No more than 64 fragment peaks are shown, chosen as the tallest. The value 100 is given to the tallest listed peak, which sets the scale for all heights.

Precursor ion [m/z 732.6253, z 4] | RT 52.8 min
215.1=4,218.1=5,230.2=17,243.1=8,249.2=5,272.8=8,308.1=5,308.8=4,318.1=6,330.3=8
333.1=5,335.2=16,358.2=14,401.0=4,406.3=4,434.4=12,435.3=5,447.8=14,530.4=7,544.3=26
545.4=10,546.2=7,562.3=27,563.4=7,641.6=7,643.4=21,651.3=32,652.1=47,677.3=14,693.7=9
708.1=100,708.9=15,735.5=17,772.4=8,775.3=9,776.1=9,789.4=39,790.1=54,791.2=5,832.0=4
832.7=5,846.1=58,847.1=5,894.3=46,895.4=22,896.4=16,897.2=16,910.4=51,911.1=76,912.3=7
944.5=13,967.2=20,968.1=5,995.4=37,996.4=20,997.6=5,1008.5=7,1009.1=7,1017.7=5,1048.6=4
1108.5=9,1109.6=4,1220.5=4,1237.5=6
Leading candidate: (+229.16)-QWVEGDK(+229.16)LYLELTC(+57.02)GDQVC(+57.02)R, probability 0.99
Formula: C122[13C]8H205N31[15N]2O39S2
Share of listed intensity explained: 61%
Cleavages seen: 16 of 19
Protein match: Retinol-binding protein 2 (Rbp2, Q08652)
Position in protein: 109-128
Precursor neutral mass: 2926.472 Da
Stretches of unproven order: G5-D6, C14-G15, C19-R20
Marked peaks:
| m/z | ion |
|---|---|
| 708.1 | b8++ |
| 846.1 | b10++ |
| 910.4 | b11++ |
| 894.3 | y7 |
| 789.4 | b9++ |
| 995.4 | y8 |
| 651.3 | b7++ |
| 562.3 | y4 |
| 544.3 | b2 |
| 895.4 | y7 M+1 |
| 643.4 | b3 |
| 967.2 | b12++ |
| 996.4 | y8 M+1 |
| 335.2 | y2 |
| 447.8 | y7++ |
| 677.3 | y5 |
| 358.2 | b1 |
| 944.5 | b6 |
| 434.4 | y3 |
| 545.4 | b2 M+1 |
| 1108.5 | y9 |
| 772.4 | b4 |
| 563.4 | y4 M+1 |
| 318.1 | y2-NH3 |
| 1237.5 | y10 |
| 1017.7 | b13++ |
| 435.3 | y3 M+1 |
| 1220.5 | y10-NH3 |
| 1109.6 | y9 M+1 |

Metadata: Organism(s): Mus musculus. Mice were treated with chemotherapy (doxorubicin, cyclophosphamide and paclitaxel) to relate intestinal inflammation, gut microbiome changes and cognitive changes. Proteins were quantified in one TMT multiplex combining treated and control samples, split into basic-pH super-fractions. Digestion protease: trypsin. Note that the instrument was Orbitrap Eclipse. MS2 resolution: low (0.5 m/z tolerance).